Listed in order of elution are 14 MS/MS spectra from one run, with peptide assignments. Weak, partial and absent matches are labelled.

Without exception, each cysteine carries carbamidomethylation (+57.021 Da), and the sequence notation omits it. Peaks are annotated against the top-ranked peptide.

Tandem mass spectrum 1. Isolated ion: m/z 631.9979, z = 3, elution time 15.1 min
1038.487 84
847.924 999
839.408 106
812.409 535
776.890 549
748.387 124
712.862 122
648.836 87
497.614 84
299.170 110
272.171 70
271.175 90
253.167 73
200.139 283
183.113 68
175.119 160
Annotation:
175.119	y1
183.113	b2-17
200.139	b2
253.167	b3-18
271.175	b3
299.170	internal AQV
648.836	y12^2+
712.862	y13^2+
748.387	y14^2+
776.890	y15^2+
812.409	y16^2+
839.408	y17-17^2+
847.924	y17^2+
Ranked matches: {"AKAAGAQVAMHAIGDRGNR": "90%"}

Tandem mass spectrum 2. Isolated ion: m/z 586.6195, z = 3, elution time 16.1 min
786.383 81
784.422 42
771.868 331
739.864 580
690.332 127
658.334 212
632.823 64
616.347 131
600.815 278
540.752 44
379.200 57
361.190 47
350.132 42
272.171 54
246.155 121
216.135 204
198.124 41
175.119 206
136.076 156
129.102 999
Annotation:
136.076	imm Y
175.119	y1
198.124	b2-18
216.135	b2
350.132	internal YDA
361.190	b3-18
379.200	b3
540.752	y9^2+
632.823	y11^2+
658.334	y12-64^2+
690.332	y12^2+
739.864	y13-64^2+
771.868	y13^2+
Ranked matches: {"SKYDAIGESDRM(ox)TLR": "90%"}

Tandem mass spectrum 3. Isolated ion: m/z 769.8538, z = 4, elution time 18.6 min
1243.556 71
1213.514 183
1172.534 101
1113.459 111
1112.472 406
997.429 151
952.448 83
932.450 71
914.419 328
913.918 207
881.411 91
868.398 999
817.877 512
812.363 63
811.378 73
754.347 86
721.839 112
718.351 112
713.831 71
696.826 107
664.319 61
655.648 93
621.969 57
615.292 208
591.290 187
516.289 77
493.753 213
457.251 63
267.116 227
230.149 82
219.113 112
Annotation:
230.149	internal TK
457.251	y4
493.753	y8^2+
591.290	b5
615.292	y11^2+
621.969	y17^3+
655.648	y18^3+
696.826	y12^2+
721.839	b13^2+
811.378	b7
817.877	y15^2+
868.398	b8
932.450	y17^2+
997.429	b9
1112.472	b10
1213.514	b11
1243.556	y23^2+
Ranked matches: {"RYGVDGYGEDTKTGANYGADNQMRPGQR": "90%"}

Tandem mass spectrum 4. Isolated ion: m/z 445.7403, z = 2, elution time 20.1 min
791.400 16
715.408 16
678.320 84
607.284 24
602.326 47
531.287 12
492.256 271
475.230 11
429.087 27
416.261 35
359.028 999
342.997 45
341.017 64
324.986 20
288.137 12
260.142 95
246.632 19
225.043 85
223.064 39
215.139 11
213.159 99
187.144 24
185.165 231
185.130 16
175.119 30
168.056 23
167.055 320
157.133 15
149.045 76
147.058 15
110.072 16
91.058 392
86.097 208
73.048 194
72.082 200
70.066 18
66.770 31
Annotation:
70.066	imm P
72.082	imm V
86.097	imm L/I
175.119	y1
185.165	a2
213.159	b2
246.632	y4^2+
475.230	y4-17
492.256	y4
607.284	y5
678.320	y6
791.400	y7
Ranked matches: {"VLADPYGR": "99%"}

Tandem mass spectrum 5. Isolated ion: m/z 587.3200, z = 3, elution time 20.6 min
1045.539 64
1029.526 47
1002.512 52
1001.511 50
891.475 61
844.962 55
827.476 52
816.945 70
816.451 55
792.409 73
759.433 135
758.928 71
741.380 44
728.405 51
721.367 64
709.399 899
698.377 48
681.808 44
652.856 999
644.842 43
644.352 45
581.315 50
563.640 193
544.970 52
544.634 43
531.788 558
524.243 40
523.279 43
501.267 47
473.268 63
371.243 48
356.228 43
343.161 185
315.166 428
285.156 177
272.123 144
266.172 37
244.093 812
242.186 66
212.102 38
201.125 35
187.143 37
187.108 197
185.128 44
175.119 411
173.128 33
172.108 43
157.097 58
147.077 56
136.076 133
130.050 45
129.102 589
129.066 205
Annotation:
129.066	b2
136.076	imm Y
173.128	internal TV-28
175.119	y1
201.125	internal TV
212.102	internal NP
242.186	internal LK
244.093	b3
266.172	y4^2+
272.123	internal GDV
315.166	a4
343.161	b4
356.228	internal LKN
523.279	y9-17^2+
531.788	y9^2+
544.634	y14^3+
544.970	y14^3+ isotope
563.640	y15^3+
581.315	precursor-18^3+
644.352	y11-17^2+
652.856	y11^2+
698.377	b7
709.399	y12^2+
758.928	y13^2+
816.451	y14^2+
816.945	y14^2+ isotope
844.962	y15^2+
1029.526	b10
1045.539	y9-17
Ranked matches: {"AGDVLKNPAYAETVRR": "99%"}

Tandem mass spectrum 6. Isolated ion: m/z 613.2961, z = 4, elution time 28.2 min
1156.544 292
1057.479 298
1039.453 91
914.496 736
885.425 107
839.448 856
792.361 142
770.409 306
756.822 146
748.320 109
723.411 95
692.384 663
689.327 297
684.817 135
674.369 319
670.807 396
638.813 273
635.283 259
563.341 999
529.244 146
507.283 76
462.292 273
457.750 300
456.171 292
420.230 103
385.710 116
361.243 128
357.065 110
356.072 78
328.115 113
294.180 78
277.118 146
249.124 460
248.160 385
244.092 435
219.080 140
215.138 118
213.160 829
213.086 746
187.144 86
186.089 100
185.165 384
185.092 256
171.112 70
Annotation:
185.092	internal DP-28
187.144	internal TL-28
213.086	internal DP
215.138	internal TL
244.092	b3
248.160	y2
249.124	internal FE-28
277.118	internal FE
328.115	internal DPD
361.243	y3
420.230	y7^2+
456.171	b5
462.292	y4
563.341	y5
670.807	b13^2+
674.369	y6-18
692.384	y6
748.320	b15-17^2+
756.822	b15^2+
839.448	y7
Ranked matches: {"AGDPDPDKKAETDDGVFETTLTK": "90%"}

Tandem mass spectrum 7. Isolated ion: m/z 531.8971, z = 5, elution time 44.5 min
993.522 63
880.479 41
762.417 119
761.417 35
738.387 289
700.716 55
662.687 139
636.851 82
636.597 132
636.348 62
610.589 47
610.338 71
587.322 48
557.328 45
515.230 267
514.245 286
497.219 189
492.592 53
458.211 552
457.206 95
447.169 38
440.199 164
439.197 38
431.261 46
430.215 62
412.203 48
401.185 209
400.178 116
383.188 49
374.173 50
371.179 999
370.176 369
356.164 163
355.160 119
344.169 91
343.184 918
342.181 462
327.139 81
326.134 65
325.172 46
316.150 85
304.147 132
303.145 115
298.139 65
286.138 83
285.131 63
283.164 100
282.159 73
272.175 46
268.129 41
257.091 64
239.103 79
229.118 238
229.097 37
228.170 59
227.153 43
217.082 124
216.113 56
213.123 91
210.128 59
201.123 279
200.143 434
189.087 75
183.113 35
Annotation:
183.113	b2-18
201.123	b2
228.170	y2-18
431.261	y4
492.592	y13^3+
557.328	b5
587.322	y16^3+
662.687	y18^3+
738.387	y13^2+
880.479	y16^2+
993.522	y18^2+
Ranked matches: {"ISEVKLPEGVKPAMDRDFVIANVK": "90%"}

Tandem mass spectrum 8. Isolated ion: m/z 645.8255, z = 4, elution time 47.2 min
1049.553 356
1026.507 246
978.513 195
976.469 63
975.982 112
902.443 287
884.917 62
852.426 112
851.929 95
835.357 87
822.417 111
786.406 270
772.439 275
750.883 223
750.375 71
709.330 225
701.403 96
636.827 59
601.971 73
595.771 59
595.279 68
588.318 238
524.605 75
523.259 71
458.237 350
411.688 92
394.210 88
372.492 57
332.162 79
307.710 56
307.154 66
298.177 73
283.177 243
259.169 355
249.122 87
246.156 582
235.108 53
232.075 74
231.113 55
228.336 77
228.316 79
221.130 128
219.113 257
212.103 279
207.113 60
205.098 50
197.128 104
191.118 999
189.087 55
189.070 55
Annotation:
191.118	a2
197.128	internal PV
205.098	internal FG
212.103	internal GGP
219.113	b2
221.130	internal TF-28
231.113	internal TF-18
246.156	y2
249.122	internal TF
298.177	internal PVT
458.237	y4
524.605	y16^3+
601.971	y18^3+
709.330	y6
750.883	y15^2+
786.406	y16^2+
822.417	y7
851.929	y17^2+
852.426	y17^2+ isotope
902.443	y18^2+
975.982	y19^2+
978.513	y9
1026.507	y20^2+
1049.553	y10
Ranked matches: {"AFGGPVTFTMAGSGHIAGVINHPDAR": "99%"}

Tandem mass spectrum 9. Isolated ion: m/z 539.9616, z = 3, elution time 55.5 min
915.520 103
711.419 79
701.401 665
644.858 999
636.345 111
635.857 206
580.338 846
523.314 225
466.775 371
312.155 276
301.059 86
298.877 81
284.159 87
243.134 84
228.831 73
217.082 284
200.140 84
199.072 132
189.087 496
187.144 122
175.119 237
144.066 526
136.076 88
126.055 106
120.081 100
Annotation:
120.081	imm F
175.119	y1
189.087	a2
199.072	b2-18
217.082	b2
243.134	internal LE
312.155	b3-18
466.775	y8^2+
523.314	y9^2+
580.338	y10^2+
635.857	y11-18^2+
636.345	y11-17^2+
644.858	y11^2+
701.401	y12^2+
711.419	y6-17
915.520	y8-17
Ranked matches: {"DTLENLGFAVLNRR": "90%"}

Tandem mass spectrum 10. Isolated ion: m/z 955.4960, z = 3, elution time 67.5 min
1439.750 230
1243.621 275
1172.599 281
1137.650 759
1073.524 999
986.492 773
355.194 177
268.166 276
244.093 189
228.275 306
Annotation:
268.166	internal PVA
355.194	internal SPVA
986.492	y9
1073.524	y10
1172.599	y11
1243.621	y12
1439.750	y14
Ranked matches: {"GFGFLQSKPASAFSPVAVSPDALGEAWK": "60%"}

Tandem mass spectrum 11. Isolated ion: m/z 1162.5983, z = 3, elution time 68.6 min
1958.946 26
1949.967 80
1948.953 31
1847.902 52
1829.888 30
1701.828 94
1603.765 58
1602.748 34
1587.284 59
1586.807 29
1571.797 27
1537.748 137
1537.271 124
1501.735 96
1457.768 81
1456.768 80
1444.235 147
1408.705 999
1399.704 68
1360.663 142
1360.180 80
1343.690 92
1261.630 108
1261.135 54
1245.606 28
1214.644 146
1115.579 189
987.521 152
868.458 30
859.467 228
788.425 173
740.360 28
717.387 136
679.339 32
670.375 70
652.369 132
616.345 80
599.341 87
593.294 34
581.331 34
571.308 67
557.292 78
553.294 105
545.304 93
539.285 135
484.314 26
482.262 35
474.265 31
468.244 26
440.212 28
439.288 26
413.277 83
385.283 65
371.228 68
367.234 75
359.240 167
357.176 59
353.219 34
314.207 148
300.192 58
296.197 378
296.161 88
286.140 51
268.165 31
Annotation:
286.140	internal VAD
296.161	internal PPT
296.197	b3-18
300.192	internal TVV
314.207	b3
357.176	internal EVQ
359.240	y3
371.228	internal TVVA
385.283	a4
413.277	b4
474.265	y4
484.314	b5
545.304	y5
581.331	b6-18
593.294	internal PPTPAE
599.341	b6
616.345	y6
652.369	b7-18
670.375	b7
717.387	y7
788.425	y8
859.467	y9
987.521	y10
1115.579	y11
1214.644	y12
1261.135	y23^2+
1261.630	y23^2+ isotope
1343.690	y13
1360.180	y25^2+
1399.704	y26-18^2+
1408.705	y26^2+
1444.235	y27^2+
1456.768	y14
1457.768	y14 isotope
1501.735	y28^2+
1537.271	y29^2+
1571.797	y15
1586.807	y30^2+
1829.888	y17-18
1847.902	y17
1948.953	y18
Ranked matches: {"ITVVADAPPTPAEFKTFEDLEVQQAATAADLAR": "99%"}

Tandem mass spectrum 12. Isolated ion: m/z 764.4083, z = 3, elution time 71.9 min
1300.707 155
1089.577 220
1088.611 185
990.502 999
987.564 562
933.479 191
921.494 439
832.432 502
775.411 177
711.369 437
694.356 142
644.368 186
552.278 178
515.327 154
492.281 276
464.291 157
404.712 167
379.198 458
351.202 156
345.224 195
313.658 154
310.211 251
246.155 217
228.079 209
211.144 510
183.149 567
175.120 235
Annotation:
175.120	y1
183.149	internal PL-28
211.144	internal PL
246.155	y2
310.211	internal VPL
345.224	y3
351.202	a4
379.198	b4
492.281	b5
515.327	y5
644.368	y6
775.411	y7
832.432	y8
933.479	y9
990.502	y10
Ranked matches: {"(pyro)-QAVPLVQSDAPLVGTGMEAVVAR": "99%"}

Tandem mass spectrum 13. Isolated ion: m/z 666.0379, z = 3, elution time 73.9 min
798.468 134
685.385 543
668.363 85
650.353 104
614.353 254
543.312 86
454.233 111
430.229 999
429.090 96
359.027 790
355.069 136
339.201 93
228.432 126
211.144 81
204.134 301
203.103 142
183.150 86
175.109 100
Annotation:
175.109	a2
183.150	internal PI-28
203.103	b2
204.134	y2
211.144	internal PI
339.201	internal PIQ
430.229	y4
543.312	y5
614.353	y6
668.363	y7-17
685.385	y7
798.468	y8
Ranked matches: {"TTPIQDTILSQLAALPEGK": "90%"}

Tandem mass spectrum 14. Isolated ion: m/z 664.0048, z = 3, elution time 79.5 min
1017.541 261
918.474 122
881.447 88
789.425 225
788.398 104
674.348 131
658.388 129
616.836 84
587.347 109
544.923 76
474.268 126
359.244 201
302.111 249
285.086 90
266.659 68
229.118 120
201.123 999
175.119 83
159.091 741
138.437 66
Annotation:
159.091	imm W
175.119	y1
201.123	a2
229.118	b2
302.111	internal WD
359.244	y3
474.268	y4
587.347	y5
616.836	y11^2+
658.388	y6
674.348	y12^2+
788.398	y14^2+
789.425	y7
881.447	y15^2+
918.474	y8
1017.541	y9
Ranked matches: {"DLWDIDSKVEMAIDALR": "99%"}

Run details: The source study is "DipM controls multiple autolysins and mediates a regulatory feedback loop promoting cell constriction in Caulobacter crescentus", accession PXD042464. Taxon: Caulobacter vibrioides. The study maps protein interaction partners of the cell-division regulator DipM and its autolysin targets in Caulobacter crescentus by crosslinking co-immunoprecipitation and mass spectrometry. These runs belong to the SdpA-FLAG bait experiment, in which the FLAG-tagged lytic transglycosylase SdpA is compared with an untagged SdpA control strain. The sample: strain: NA1000 derivative; material: cells; extract: anti-FLAG co-immunoprecipitation after formaldehyde crosslinking. The peptides result from digestion with trypsin. Peptides were fragmented with HCD and the spectra were recorded on Q Exactive Plus.